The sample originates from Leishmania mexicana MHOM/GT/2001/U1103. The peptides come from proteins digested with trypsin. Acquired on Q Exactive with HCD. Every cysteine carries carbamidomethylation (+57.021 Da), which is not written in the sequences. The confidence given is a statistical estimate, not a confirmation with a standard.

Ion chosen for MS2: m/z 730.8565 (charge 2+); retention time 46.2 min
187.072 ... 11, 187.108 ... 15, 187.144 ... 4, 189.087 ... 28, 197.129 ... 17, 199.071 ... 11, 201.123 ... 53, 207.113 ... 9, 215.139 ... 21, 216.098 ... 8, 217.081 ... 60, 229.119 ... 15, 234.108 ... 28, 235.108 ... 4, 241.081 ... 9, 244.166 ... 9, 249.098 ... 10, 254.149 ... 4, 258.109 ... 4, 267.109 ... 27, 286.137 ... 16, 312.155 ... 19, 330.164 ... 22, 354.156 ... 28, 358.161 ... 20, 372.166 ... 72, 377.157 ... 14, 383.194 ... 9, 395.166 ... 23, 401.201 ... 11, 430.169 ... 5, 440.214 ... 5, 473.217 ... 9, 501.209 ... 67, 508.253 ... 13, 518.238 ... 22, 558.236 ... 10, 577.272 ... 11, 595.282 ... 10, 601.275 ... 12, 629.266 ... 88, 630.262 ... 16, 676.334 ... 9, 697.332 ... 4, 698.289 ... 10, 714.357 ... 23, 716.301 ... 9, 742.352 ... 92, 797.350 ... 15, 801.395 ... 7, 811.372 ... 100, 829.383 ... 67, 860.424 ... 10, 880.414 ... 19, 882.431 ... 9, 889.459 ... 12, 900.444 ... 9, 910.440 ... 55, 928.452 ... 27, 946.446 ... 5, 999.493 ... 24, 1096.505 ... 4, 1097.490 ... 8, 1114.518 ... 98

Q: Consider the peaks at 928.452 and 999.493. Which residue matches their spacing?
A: The match is alanine (A): gap 71.041, residue mass 71.037.

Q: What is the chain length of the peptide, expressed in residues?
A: A total of 13 residues.

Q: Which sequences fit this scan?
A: AYHEQLSVADITN
Match confidence: high
Close rivals: none

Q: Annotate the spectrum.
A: 187.07: int(AD) | 187.11: int(SV) | 187.14: int(IT-CO) | 197.13: int(IT-H2O) | 201.12: int(LS) | 207.11: a2 | 215.14: int(IT) | 216.10: y2-H2O | 217.08: y2-NH3 | 229.12: int(DI) | 234.11: y2 | 235.11: b2 | 249.10: int(HE-H2O) | 258.11: int(EQ) | 267.11: int(HE) | 286.14: int(VAD) | 330.16: y3-NH3 | 354.16: b3-H2O | 372.17: b3 | 377.16: int(HEQ-H2O) | 395.17: int(HEQ) | 401.20: int(ADIT) | 430.17: int(YHE) | 473.22: a4 | 501.21: b4 | 508.25: int(HEQL) | 601.28: a5 | 629.27: b5 | 714.36: a6 | 742.35: b6 | 801.40: a7 | 811.37: b7-H2O | 829.38: b7 | 910.44: b8-H2O | 928.45: b8 | 999.49: b9 | 1096.51: b10-H2O | 1097.49: b10-NH3 | 1114.52: b10

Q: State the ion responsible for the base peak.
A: m/z 811.372 is identified as b7-H2O, representing the first 7 residues (AYHEQLS), charge 1+ after loss of water.

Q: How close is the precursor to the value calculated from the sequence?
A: The mass error is +2.8 ppm, as the calculated m/z is 730.8544.

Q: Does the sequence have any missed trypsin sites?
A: Zero.

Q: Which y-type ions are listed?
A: y2.